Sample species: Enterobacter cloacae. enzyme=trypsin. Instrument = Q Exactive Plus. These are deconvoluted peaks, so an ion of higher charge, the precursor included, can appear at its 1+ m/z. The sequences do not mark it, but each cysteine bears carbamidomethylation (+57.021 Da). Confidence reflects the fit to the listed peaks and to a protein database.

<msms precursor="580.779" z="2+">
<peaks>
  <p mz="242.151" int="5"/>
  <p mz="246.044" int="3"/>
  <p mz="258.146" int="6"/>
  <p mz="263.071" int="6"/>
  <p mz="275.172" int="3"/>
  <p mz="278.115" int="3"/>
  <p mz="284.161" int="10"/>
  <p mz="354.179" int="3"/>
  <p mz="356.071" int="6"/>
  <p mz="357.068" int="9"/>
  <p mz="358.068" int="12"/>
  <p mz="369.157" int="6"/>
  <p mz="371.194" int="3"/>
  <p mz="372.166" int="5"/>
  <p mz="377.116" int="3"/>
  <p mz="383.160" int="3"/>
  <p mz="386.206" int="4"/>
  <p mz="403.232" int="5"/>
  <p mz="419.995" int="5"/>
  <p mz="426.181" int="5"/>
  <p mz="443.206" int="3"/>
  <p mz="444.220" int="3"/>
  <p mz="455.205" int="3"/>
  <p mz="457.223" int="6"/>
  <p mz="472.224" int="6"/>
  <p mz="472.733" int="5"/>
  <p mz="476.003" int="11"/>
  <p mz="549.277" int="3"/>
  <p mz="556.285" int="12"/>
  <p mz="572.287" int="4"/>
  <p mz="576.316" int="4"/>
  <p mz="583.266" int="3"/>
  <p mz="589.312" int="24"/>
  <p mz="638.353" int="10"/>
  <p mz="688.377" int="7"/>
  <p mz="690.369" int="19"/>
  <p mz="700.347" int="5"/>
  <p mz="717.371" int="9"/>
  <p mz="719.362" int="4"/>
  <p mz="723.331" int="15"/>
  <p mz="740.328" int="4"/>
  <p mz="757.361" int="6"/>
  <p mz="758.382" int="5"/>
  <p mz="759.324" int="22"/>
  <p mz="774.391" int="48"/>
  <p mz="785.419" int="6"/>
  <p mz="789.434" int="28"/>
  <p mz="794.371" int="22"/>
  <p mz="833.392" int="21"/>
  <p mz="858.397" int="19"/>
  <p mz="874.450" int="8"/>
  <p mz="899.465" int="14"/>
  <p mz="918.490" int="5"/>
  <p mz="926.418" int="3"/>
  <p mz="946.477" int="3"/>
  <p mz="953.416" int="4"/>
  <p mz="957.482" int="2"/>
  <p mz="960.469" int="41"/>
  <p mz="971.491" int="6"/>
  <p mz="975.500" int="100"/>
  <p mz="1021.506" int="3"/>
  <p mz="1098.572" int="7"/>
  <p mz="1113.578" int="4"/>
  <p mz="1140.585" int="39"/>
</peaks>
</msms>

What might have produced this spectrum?
EAWGQWQQK
Reliability: confident, 99%
Runners-up: none

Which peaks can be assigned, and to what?
| m/z | ion |
|---|---|
| 774.39 | y6 |
| 960.47 | y7 |
| 589.31 | y4 |
| 717.37 | y5 |
| 757.36 | y6-NH3 |
| 258.15 | y2-NH3 |
| 472.22 | y7-NH3 2+ |
| 369.16 | b3-H2O |
| 403.23 | y3 |
| 372.17 | internal WGQ |
| 700.35 | y5-NH3 |
| 426.18 | b4-H2O |
| 572.29 | y4-NH3 |
| 386.21 | y3-NH3 |
| 275.17 | y2 |
| 443.21 | internal QWQ |

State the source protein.
Probable Fe(2+)-trafficking protein (HWQ14_08910, A0A7H8UD05), residues 37 to 45.

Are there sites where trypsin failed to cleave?
No missed sites.

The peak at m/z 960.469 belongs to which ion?
The signal at m/z 960.469 corresponds to y7, namely the last 7 residues (WGQWQQK), charge 1+.

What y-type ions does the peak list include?
y2, y3, y4, y5, y6 and y7.